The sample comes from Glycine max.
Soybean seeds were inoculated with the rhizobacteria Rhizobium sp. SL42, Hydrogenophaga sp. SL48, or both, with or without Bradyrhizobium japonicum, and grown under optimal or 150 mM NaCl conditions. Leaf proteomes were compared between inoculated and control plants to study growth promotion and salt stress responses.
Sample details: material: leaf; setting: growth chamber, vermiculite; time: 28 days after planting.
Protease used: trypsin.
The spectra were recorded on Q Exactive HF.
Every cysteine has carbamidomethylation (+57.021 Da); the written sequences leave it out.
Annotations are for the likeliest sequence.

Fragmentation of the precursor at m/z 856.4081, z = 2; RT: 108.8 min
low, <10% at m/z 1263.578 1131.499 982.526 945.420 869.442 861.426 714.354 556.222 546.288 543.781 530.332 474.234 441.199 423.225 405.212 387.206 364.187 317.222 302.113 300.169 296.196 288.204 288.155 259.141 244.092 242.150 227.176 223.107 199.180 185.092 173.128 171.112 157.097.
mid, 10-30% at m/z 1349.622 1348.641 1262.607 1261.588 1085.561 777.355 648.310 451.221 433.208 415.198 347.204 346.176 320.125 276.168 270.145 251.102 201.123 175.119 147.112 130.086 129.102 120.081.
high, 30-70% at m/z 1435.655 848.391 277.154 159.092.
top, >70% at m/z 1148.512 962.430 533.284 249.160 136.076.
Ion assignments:
* 175.119 = y1+
* 276.168 = y2+
* 347.204 = y3+
* 533.284 = y4+
* 648.310 = y5+
* 777.355 = y6+
* 848.391 = y7+
* 962.430 = y8+
* 1148.512 = y9+
* 1261.588 = y10+
* 1348.641 = y11+
* 1435.655 = y12+
* 277.154 = b2+
* 364.187 = b3+
* 451.221 = b4+
* 1131.499 = y9-NH3+
* 259.141 = b2-H2O+
* 346.176 = b3-H2O+
* 433.208 = b4-H2O+
* 546.288 = b5-H2O+
* 249.160 = a2+
* 423.225 = a4+
* 173.128 = int(SL-CO)
* 201.123 = int(SL)
* 223.107 = int(YS-CO)
* 251.102 = int(YS)
* 270.145 = int(SSL-H2O)
* 288.155 = int(SSL)
* 300.169 = int(LW)
* 302.113 = int(DW)
* 387.206 = int(SLW)
* 474.234 = int(SSLW)
* 136.076 = Y immonium
* 159.092 = W immonium
Candidate peptides:
* IYSSLWNAEDWATR, very high
Mods: none
Chemical formula: C78H110N20O24
Calculated monoisotopic mass: 1710.8002 Da
Precursor error: +0.9 ppm
Intensity explained: 78%
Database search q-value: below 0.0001
Neutral mass: 1710.802 Da
Residues the ladder does not order: I1-Y2